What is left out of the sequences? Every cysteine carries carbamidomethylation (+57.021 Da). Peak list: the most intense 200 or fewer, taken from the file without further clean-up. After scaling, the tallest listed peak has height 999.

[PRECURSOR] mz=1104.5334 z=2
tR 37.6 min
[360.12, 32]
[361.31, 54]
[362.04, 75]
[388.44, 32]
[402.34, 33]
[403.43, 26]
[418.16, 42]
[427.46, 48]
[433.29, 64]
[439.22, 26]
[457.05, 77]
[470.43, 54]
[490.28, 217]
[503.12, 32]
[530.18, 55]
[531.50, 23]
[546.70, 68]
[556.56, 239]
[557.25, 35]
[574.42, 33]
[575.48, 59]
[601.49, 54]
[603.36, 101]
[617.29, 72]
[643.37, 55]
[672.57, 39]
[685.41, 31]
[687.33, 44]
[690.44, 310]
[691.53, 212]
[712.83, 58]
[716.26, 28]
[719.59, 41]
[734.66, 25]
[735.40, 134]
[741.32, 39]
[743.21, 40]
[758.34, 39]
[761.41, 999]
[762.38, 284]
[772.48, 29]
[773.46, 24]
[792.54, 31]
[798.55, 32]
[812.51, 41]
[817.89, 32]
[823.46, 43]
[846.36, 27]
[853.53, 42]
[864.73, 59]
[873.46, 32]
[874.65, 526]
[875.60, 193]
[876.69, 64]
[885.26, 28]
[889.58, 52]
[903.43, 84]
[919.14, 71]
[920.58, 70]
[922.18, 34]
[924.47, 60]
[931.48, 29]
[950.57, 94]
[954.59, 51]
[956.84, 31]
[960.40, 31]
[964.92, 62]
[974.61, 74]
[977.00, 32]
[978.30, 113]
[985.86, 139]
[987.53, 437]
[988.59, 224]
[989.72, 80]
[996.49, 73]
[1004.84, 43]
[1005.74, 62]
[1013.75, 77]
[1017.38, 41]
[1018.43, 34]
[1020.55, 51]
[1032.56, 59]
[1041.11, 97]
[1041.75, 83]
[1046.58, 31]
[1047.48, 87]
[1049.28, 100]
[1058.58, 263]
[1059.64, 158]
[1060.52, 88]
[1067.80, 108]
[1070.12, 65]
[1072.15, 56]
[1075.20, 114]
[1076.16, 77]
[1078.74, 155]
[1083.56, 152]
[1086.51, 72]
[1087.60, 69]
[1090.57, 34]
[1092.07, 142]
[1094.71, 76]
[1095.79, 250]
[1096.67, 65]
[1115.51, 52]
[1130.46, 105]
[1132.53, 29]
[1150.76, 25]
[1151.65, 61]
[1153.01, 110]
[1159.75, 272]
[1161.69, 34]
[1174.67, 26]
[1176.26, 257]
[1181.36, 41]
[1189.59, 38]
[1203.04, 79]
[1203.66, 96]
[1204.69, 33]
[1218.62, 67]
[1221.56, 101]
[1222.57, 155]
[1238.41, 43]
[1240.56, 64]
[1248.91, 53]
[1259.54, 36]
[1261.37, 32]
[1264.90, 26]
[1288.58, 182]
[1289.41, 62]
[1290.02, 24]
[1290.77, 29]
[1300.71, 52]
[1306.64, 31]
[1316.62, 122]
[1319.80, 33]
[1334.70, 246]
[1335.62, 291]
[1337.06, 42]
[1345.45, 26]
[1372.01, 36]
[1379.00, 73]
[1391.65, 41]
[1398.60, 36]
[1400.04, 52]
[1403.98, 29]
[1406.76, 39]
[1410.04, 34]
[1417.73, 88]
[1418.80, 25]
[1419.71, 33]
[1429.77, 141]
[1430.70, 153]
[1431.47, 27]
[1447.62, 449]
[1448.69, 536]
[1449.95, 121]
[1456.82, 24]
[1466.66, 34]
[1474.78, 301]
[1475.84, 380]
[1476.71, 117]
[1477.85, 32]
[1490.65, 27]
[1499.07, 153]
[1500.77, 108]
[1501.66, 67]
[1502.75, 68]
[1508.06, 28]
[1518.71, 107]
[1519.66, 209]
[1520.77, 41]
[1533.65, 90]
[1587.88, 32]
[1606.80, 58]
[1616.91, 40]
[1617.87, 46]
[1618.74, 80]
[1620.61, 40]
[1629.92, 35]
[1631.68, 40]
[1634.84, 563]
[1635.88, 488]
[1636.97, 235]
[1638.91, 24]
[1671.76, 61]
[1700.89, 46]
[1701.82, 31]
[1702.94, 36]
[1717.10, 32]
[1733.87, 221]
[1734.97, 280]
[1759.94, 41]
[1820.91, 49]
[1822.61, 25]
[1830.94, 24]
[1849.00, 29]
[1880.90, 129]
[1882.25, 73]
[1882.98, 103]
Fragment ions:
m/z 361.31: y3+
m/z 490.28: y4+
m/z 603.36: y5+
m/z 690.44: y6+
m/z 761.41: y7+
m/z 874.65: y8+
m/z 987.53: y9+
m/z 1058.58: y10+
m/z 1159.75: y11+
m/z 1288.58: y12+
m/z 1417.73: y13+
m/z 1474.78: y14+
m/z 1634.84: y15+
m/z 1733.87: y16+
m/z 1880.90: y17+
m/z 574.42: b7+
m/z 920.58: b10+
m/z 1049.28: b11+
m/z 1221.56: b13+
m/z 1334.70: b14+
m/z 1447.62: b15+
m/z 1518.71: b16+
m/z 1456.82: y14-H2O+
m/z 1132.53: b12-H2O+
m/z 1203.66: b13-H2O+
m/z 1316.62: b14-H2O+
m/z 1429.77: b15-H2O+
m/z 1500.77: b16-H2O+
m/z 1587.88: b17-H2O+
m/z 1700.89: b18-H2O+
m/z 1095.79: precursor-H2O++
m/z 762.38: y7+ M+1
m/z 875.60: y8+ M+1
m/z 988.59: y9+ M+1
m/z 1059.64: y10+ M+1
m/z 1204.69: b13-H2O+ M+1
m/z 1289.41: y12+ M+1
m/z 1418.80: y13+ M+1
m/z 1501.66: b16-H2O+ M+1
m/z 1635.88: y15+ M+1
m/z 1701.82: b18-H2O+ M+1
m/z 1734.97: y16+ M+1
Peptide candidates: {"AGAGAFVCGEETALIASLEGER": "near certain, 99%"}
PTMs: only the fixed ones | Elemental formula: C93H150N26O34S | Calculated mass: 2207.0528 Da | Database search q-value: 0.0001 | Measured neutral mass: 2207.052 Da | Order not shown by the fragments: A1-A5, G20-R22

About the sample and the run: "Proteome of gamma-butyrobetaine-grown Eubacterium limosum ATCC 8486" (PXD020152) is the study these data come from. Sample source (organism): Eubacterium limosum. Conditions of this sample: strain: ATCC 8486; genome: CP019962.1; material: cells; treatment: gamma-butyrobetaine as growth substrate; dose: 50 mM; medium: defined anaerobic low salt medium. The protein sample was treated with trypsin for digestion. The mass spectrometer was Orbitrap Fusion. Low-resolution MS/MS; allow 0.5 m/z on fragment masses.